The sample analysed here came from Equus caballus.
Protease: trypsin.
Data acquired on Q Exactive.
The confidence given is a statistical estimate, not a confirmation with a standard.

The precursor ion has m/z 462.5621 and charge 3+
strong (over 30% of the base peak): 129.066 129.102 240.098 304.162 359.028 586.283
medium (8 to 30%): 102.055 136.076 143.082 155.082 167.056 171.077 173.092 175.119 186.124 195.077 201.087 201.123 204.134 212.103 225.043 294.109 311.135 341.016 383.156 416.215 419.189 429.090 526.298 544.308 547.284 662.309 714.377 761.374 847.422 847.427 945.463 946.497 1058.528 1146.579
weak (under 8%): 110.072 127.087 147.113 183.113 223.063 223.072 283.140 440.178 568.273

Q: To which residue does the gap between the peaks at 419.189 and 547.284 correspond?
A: The separation is 128.095, consistent with lysine (K) at residue mass 128.095.

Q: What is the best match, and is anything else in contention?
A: (pyro)-QQAEVGKDKDER
Confidence in the match: very strong

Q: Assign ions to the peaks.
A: 175.119 is y1 | 304.162 is y2 | 419.189 is y3 | 547.284 is y4 | 662.309 is y5 | 847.427 is y7 | 946.497 is y8 | 1146.579 is y10 | 240.098 is b2 | 311.135 is b3 | 440.178 is b4 | 223.072 is b2-NH3 | 294.109 is b3-NH3 | 212.103 is a2 | 283.140 is a3 | 102.055 is immonium E

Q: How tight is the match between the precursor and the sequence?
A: We calculate m/z 462.5600, so the error is +4.5 ppm.

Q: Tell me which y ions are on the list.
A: y1, y2, y3, y4, y5, y7, y8 and y10.